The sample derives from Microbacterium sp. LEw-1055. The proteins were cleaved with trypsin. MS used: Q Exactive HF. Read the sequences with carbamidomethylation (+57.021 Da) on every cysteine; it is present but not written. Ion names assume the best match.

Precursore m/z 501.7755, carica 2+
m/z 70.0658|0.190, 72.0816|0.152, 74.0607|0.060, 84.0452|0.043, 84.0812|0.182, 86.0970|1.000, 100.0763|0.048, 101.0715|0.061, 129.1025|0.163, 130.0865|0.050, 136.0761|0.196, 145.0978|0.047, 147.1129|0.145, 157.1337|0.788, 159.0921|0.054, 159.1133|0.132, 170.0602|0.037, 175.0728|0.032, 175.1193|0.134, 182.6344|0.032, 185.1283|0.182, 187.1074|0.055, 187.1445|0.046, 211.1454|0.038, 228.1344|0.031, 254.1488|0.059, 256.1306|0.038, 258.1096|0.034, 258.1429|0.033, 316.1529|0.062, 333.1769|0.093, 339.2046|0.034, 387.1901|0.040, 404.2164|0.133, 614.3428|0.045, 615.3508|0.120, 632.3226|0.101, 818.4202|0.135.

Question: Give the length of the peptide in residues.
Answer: A total of 10 residues.

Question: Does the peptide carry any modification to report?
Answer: None.

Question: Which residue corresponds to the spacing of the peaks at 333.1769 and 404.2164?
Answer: The residue matching the gap of 71.0395 is alanine (A), residue mass 71.0371.

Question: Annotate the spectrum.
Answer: 147.1129 -> y1 | 333.1769 -> y3 | 404.2164 -> y4 | 632.3226 -> y6 | 818.4202 -> y8 | 185.1283 -> b2 | 129.1025 -> y1-18 | 130.0865 -> y1-17 | 258.1429 -> y2-18 | 316.1529 -> y3-17 | 387.1901 -> y4-17 | 254.1488 -> b3-18 | 157.1337 -> a2 | 159.1133 -> int. SV-28 | 187.1074 -> int. SV | 228.1344 -> int. VAG | 258.1096 -> int. AGE | 72.0816 -> immonium V | 84.0452 -> immonium E-18 | 84.0812 -> immonium K-17 | 86.0970 -> immonium L/I

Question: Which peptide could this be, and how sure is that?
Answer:
- ALSVEVAGEK 99%

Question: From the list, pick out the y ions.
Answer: y1, y3, y4, y6 and y8.

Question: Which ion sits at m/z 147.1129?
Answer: That's y1 at m/z 147.1129, in other words the last residue (K), charge 1+.

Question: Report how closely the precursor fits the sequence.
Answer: theoretical_mz=501.7769; error=-2.9 ppm.